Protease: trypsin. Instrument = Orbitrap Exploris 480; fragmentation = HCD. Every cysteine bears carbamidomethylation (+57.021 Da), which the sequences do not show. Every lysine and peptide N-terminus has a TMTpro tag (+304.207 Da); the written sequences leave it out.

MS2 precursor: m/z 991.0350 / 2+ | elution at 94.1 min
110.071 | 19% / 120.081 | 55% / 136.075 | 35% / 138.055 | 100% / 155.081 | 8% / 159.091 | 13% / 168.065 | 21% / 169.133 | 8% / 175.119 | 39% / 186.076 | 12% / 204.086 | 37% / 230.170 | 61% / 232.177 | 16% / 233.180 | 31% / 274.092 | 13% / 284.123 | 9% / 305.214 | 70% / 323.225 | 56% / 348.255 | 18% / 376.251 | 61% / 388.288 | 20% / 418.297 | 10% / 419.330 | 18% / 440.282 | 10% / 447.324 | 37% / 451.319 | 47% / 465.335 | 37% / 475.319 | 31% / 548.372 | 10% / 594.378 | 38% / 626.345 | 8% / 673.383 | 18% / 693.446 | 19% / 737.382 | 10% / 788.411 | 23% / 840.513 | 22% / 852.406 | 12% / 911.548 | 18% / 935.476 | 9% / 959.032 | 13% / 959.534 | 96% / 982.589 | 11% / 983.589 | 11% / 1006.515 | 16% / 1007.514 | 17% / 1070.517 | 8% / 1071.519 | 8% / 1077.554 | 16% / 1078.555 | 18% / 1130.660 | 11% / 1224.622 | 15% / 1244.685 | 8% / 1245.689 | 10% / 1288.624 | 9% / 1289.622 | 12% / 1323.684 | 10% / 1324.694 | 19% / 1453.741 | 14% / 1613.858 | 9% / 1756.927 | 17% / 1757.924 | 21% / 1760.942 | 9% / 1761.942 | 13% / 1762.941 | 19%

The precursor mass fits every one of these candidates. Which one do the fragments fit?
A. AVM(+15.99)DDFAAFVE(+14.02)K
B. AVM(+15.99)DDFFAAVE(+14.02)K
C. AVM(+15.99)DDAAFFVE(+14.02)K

The answer is A. Compare the matched b and y ions: 13 for A, 10 for B and 10 for C.

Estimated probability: 90%
Marked peaks:
120.081 → Imm-F
305.214 → intact tag
348.255 → a1
376.251 → b1
447.324 → a2
451.319 → y1
475.319 → b2
594.378 → y2
673.383 → b4-CH4SO
693.446 → y3
737.382 → b4
788.411 → b5-CH4SO
840.513 → y4
852.406 → b5
911.548 → y5
935.476 → b6-CH4SO
959.032 → prec-CH4SO++
982.589 → y6
983.589 → y6 iso1
1006.515 → b7-CH4SO
1007.514 → b7-CH4SO iso1
1070.517 → b7
1071.519 → b7 iso1
1077.554 → b8-CH4SO
1078.555 → b8-CH4SO iso1
1224.622 → b9-CH4SO
1244.685 → y8
1245.689 → y8 iso1
1288.624 → b9
1289.622 → b9 iso1
1323.684 → b10-CH4SO